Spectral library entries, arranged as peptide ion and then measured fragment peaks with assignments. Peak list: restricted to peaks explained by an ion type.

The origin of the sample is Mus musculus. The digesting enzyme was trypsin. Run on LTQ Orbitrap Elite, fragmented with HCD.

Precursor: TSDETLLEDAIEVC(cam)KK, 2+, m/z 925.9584
<peaks>
	129.102: 30 (y1-H2O+)
	130.086: 10 (y1-NH3+)
	147.112: 11 (y1+)
	161.092: 10 (a2+)
	187.144: 10 (internal-TL-CO)
	189.086: 11 (b2+)
	197.127: 10 (internal-TL-H2O)
	213.087: 8 (internal-ET-H2O)
	215.138: 18 (internal-TL)
	231.096: 8 (internal-ET)
	243.133: 15 (internal-LE)
	245.076: 22 (internal-DE)
	260.104: 7 (internal-VC(cam))
	275.207: 17 (y2+)
	286.102: 21 (b3-H2O+)
	289.132: 43 (internal-C(cam)K)
	304.113: 30 (b3+)
	328.113: 24 (internal-DET-H2O)
	332.107: 14 (internal-SDE)
	346.124: 21 (internal-DET)
	415.144: 27 (b4-H2O+)
	429.196: 16 (internal-LEDA)
	433.155: 30 (b4+)
	435.237: 68 (y3+)
	516.192: 39 (b5-H2O+)
	534.207: 27 (b5+)
	534.306: 35 (y4+)
	629.274: 35 (b6-H2O+)
	645.343: 9 (y5-H2O+)
	647.284: 25 (b6+)
	663.346: 47 (y5+)
	742.356: 14 (b7-H2O+)
	760.367: 12 (b7+)
	776.431: 25 (y6+)
	847.465: 37 (y7+)
	962.493: 60 (y8+)
	1073.518: 15 (y9-H2O+)
	1091.532: 100 (y9+)
	1204.615: 98 (y10+)
	1317.693: 37 (y11+)
	1418.740: 23 (y12+)
	1547.806: 7 (y13+)
</peaks>
Match probability: 99%